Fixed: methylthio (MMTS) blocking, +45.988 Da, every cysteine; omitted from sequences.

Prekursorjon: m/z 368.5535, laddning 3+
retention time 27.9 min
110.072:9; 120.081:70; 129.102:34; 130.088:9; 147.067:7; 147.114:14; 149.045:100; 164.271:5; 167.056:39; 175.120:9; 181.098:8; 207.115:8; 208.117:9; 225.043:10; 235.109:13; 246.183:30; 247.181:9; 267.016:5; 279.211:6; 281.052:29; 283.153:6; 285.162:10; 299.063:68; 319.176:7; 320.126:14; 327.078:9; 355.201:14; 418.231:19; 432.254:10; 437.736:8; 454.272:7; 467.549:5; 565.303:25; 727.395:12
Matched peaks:
- y(1), 147.114
- y(2), 246.183
- y(4), 418.231
- y(5), 565.303
- y(5)++, 283.153
- y(1)-H2O, 129.102
- y(1)-NH3, 130.088
- internal FGD, 320.126
- imm(F), 120.081
Peptide: IKPTVFGDVK
Chance of being right: 0.85
Mods: none | Elemental formula: C52H86N12O14 | Mass error: +0.0 ppm | Explained intensity: 35% | Protein: Potassium-activated aldehyde dehydrogenase, mitochondrial (ALD4, P46367) | Residues: 403-412 | Protein's organism: Saccharomyces cerevisiae | Neutral mass: 1102.639 Da | Termini: one end was not made by the enzyme | Order not shown by the fragments: I1-V5, G7-D8

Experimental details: The sample is from Saccharomyces cerevisiae. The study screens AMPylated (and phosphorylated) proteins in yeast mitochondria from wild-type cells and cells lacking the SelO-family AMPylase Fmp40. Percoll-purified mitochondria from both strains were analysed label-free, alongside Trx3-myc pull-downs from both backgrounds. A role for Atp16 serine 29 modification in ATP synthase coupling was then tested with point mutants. Sample details: material: mitochondria; method: Orbitrap Exploris 480, DDA positive mode. enzyme=trypsin.